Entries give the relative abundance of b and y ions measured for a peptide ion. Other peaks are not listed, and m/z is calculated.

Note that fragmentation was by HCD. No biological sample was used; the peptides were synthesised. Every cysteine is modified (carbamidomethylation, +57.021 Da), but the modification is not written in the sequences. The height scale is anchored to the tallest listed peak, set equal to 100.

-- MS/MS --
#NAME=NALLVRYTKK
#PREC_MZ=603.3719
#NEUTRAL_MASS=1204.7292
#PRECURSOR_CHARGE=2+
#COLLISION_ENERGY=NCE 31
M/Z       Abund (%) assignment
147.113   69.0      y1
186.087   100.0     b2
275.208   26.0      y2
299.171   92.0      b3
412.255   20.0      b4
454.290   14.0      y7^2
510.832   45.0      y8^2
511.324   28.0      b5
539.319   47.0      y4
546.350   22.0      y9^2
667.425   13.0      b6
695.420   21.0      y5
794.488   53.0      y6
907.572   85.0      y7
931.536   29.0      b8
1020.656  48.0      y8
1059.631  91.0      b9

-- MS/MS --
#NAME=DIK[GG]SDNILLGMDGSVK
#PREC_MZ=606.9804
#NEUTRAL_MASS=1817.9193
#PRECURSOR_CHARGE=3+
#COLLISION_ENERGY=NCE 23
M/Z       Abund (%) assignment
147.113   3.0       y1
229.118   6.0       b2
390.235   3.0       y4
394.183   2.0       b6^2
403.707   15.0      y8^2
450.725   17.0      b7^2
460.250   7.0       y9^2
471.256   5.0       b3
505.262   5.0       y5
507.267   22.0      b8^2
563.809   11.0      b9^2
636.302   13.0      y6
674.842   2.0       y13^2
693.324   100.0     y7
787.358   16.0      b6
795.911   20.0      y14^2
806.408   82.0      y8
900.442   50.0      b7
919.492   20.0      y9
1013.526  29.0      b8

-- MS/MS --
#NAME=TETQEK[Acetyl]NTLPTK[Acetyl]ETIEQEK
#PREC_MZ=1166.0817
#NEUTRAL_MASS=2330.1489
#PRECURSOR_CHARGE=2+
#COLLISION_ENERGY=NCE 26
M/Z       Abund (%) assignment
231.098   2.0       b2
404.214   2.0       y3
533.257   8.0       y4
589.246   2.0       b5
646.341   2.0       y5
747.388   8.0       y6
759.352   8.0       b6
876.431   5.0       y7
974.443   8.0       b8
1046.536  6.0       y8
1087.527  9.0       b9
1147.584  2.0       y9
1244.637  100.0     y10
1357.721  19.0      y11
1458.769  10.0      y12
1572.812  14.0      y13
1742.917  2.0       y14

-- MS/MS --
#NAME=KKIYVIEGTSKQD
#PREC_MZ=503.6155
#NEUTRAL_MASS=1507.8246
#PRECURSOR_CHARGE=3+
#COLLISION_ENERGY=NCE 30
M/Z       Abund (%) assignment
129.102   37.0      b2^2
134.045   10.0      y1
257.197   9.0       b2
262.103   12.0      y2
267.176   1.0       b4^2
289.643   5.0       y5^2
316.710   15.0      b5^2
318.153   2.0       y6^2
370.281   9.0       b3
373.252   16.0      b6^2
382.675   2.0       y7^2
390.198   20.0      y3
437.773   7.0       b7^2
439.217   5.0       y8^2
466.284   2.0       b8^2
477.230   31.0      y4
533.345   12.0      b4
578.278   19.0      y5
624.372   3.0       b11^2
632.413   91.0      b5
635.299   100.0     y6
688.401   2.0       b12^2
745.497   26.0      b6
764.342   74.0      y7
874.540   5.0       b7
877.426   13.0      y8
931.561   2.0       b8

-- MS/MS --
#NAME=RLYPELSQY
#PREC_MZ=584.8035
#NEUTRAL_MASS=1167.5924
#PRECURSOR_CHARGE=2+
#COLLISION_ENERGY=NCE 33
M/Z       Abund (%) assignment
182.081   21.0      y1
265.658   3.0       b4^2
270.192   5.0       b2
310.140   7.0       y2
330.179   3.0       b5^2
386.721   2.0       b6^2
397.172   2.0       y3
430.237   4.0       b7^2
433.256   33.0      b3
530.309   2.0       b4
659.351   100.0     b5
736.351   3.0       y6
772.435   46.0      b6
859.467   26.0      b7
987.526   19.0      b8

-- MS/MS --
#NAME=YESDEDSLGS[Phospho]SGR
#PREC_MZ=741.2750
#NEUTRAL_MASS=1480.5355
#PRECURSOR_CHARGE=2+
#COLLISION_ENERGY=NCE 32
M/Z       Abund (%) assignment
175.119   29.0      y1
232.140   28.0      y2
293.113   100.0     b2
380.145   15.0      b3
543.192   46.0      y5
743.308   30.0      y7
858.335   38.0      y8
1189.437  42.0      y11